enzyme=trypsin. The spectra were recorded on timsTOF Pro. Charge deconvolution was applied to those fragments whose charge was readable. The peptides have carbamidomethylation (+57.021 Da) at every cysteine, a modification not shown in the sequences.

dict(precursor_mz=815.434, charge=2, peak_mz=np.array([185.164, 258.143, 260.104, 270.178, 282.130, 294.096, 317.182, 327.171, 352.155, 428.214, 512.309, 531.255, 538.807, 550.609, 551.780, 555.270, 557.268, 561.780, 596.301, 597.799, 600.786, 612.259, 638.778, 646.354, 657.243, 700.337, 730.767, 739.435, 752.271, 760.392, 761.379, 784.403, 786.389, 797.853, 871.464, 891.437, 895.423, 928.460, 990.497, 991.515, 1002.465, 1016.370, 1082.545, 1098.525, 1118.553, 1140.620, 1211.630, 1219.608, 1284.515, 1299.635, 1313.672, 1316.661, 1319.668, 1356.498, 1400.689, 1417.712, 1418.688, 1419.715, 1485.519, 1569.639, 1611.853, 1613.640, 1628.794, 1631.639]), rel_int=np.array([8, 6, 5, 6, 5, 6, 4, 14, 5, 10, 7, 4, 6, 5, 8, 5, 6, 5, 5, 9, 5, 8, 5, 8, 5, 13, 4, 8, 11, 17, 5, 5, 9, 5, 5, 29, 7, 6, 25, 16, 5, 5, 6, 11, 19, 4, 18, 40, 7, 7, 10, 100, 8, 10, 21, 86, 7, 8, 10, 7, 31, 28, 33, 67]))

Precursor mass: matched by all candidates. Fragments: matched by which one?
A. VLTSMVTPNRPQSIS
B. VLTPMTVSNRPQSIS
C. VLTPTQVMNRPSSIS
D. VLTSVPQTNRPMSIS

Answer C: VLTPTQVMNRPSSIS. The matched b and y ions number 2 for A, 3 for B, 11 for C and 2 for D.

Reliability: almost certain, 99%
Peak annotations: 185.164 a2; 428.214 internal TPTQ; 512.309 b5; 646.354 y6; 739.435 b7; 760.392 y7; 891.437 y8; 990.497 y9; 1118.553 y10; 1140.620 b10; 1219.608 y11; 1299.635 y12-NH3; 1316.661 y12; 1400.689 y13-NH3; 1417.712 y13